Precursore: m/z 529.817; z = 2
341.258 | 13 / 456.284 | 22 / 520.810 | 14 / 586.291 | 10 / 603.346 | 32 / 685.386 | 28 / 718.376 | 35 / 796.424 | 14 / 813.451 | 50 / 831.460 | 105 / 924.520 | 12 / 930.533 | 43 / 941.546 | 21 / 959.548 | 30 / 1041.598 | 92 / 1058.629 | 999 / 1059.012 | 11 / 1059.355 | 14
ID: KVIDTQQKV - 0.99
Mods: none
Formula: C46H83N13O15
Calculated monoisotopic mass: 1057.6132 Da
Organism: Homo sapiens
Fragment ions: y5+ = 603.346, y6+ +D = 718.376, y7+ +I = 831.460, y8+ +V = 930.533, b3+ +KVI = 341.258, b4+ +D = 456.284, b6+ +TQ = 685.386, b7+ +Q = 813.451, b8+ +K = 941.546, b7-NH3+ = 796.424, b8-NH3+ = 924.520, p-H2O++ = 520.810, p+ = 1058.629

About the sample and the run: Taxonomy: Homo sapiens. The study asks how interferon-alpha changes the HLA class I peptide repertoire presented by pancreatic beta cells, relevant to type 1 diabetes. This dataset holds the validation arm: HLA-I-bound peptides eluted from untreated primary human islet preparations from two non-diabetic donors, each injected twice. Conditions of this sample: material: pancreatic islets; clinical group: non-diabetic donor; treatment: none (untreated); extract: HLA class I-bound peptides (W6/32 immunoprecipitation). Protease: none. The experiment used timsTOF SCP as its mass spectrometer.